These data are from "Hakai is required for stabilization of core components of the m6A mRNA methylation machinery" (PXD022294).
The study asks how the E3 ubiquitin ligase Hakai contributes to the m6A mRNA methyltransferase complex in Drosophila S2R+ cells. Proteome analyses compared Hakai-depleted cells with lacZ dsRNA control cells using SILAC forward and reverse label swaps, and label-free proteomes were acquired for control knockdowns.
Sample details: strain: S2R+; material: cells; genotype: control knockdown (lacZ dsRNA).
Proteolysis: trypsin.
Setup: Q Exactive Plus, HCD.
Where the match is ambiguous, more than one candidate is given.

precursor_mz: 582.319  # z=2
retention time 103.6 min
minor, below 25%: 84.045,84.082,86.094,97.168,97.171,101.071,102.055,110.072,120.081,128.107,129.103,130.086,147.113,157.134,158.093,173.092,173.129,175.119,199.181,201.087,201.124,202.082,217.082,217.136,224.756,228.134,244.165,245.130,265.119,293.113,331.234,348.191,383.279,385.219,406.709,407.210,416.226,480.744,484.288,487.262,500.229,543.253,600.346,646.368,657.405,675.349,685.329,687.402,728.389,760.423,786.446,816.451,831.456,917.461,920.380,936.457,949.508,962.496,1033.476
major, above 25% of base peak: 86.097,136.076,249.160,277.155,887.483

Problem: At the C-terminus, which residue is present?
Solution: Residue: lysine (K).

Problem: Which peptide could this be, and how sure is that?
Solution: YLAEGAEVLAK
Confidence in the match: 0.99

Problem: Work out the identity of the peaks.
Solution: 147.113 is y1 | 331.234 is y3 | 687.402 is y7 | 816.451 is y8 | 887.483 is y9 | 277.155 is b2 | 348.191 is b3 | 129.103 is y1-H2O | 130.086 is y1-NH3 | 201.124 is y2-NH3 | 249.160 is a2 | 173.092 is int. AE-CO | 201.087 is int. AE | 84.045 is imm(E-H2O) | 84.082 is imm(K-NH3) | 86.097 is imm(L/I) | 102.055 is imm(E) | 136.076 is imm(Y)

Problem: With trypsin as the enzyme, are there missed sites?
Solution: Missed sites: 0.

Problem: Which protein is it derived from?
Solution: Protein unc-13 homolog 4B (stac, Q9VBY8), residues 857 to 867.

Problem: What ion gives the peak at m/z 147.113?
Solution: At m/z 147.113: y1, corresponding to the last residue (K), charge 1+.